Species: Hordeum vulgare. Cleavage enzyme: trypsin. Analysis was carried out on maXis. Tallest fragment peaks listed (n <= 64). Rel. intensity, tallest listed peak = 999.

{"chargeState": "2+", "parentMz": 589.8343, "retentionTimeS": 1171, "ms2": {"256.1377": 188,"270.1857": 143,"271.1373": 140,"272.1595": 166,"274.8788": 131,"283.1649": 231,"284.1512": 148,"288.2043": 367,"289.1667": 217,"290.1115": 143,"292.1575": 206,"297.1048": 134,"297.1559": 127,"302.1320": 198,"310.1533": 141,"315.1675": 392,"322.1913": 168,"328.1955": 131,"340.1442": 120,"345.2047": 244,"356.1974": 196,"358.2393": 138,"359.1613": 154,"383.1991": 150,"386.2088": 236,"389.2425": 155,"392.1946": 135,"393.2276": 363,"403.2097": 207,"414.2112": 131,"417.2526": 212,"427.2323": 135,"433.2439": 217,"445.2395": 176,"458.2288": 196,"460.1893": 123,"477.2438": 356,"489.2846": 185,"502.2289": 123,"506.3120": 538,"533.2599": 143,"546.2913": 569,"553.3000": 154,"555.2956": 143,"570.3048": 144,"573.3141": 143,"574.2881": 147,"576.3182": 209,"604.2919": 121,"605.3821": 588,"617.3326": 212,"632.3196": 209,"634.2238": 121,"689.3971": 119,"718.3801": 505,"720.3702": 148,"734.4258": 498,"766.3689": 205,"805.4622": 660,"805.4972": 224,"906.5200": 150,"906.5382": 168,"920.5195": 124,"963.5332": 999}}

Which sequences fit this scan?
SKGTAEVIFAR
Assignment confidence: 99%

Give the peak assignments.
393.2276 (y3), 506.3120 (y4), 605.3821 (y5), 734.4258 (y6), 805.4622 (y7), 906.5200 (y8), 963.5332 (y9), 445.2395 (b5), 574.2881 (b6), 489.2846 (y4-NH3), 356.1974 (b4-H2O), 427.2323 (b5-H2O), 546.2913 (a6), 359.1613 (internal-GTAE)